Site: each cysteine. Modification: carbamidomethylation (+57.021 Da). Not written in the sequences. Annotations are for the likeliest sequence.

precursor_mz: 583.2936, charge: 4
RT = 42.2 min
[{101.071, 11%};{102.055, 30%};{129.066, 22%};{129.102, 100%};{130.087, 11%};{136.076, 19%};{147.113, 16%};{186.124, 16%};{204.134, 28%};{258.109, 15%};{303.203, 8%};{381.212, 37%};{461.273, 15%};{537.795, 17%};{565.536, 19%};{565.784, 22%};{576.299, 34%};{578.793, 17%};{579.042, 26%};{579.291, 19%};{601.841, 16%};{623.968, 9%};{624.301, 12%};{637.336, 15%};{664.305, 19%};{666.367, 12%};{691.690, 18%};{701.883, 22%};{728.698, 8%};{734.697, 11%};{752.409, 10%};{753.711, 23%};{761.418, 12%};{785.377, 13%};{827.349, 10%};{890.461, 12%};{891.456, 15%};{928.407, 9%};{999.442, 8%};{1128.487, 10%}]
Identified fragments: [(101.071, "a2"), (102.055, "imm(E)"), (129.066, "b2"), (129.102, "y1-H2O"), (130.087, "y1-NH3"), (136.076, "imm(Y)"), (147.113, "y1"), (186.124, "y2-H2O"), (204.134, "y2"), (258.109, "b3"), (303.203, "y3"), (381.212, "y8^2"), (461.273, "y5"), (537.795, "y11^2"), (565.536, "y21^4"), (565.784, "y21^4 13C"), (576.299, "y6"), (578.793, "p-H2O^4"), (579.042, "p-NH3^4"), (579.291, "p-NH3^4 13C"), (601.841, "y12^2"), (623.968, "b17^3"), (624.301, "b17^3 13C"), (637.336, "y18^3"), (666.367, "y13^2"), (691.690, "y19^3"), (701.883, "y14^2"), (734.697, "y20^3"), (752.409, "y15^2"), (753.711, "y21^3"), (761.418, "y8"), (785.377, "b14^2"), (890.461, "y9"), (891.456, "y17^2"), (928.407, "b8"), (999.442, "b9"), (1128.487, "b10")]
Putative peptide: AGEYKDYTAEKAIEGKDSAVGK
Certainty: 99%
Alternatives: none
Modified residues: none
Calculated mass: 2329.1438 Da
Explained intensity: 95%
Backbone bonds with an ion: 17 of 21
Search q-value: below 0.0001
Observed mass: 2329.145 Da
Residues the ladder does not order: D6-Y7, A12-I13, G15-K16, S18-A19

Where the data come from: Sample conditions: material: tempeh; extract: SDS lysate, S-Trap tryptic peptides. Enzymatic digestion was performed using trypsin. Measured on Orbitrap Exploris 480 (HCD).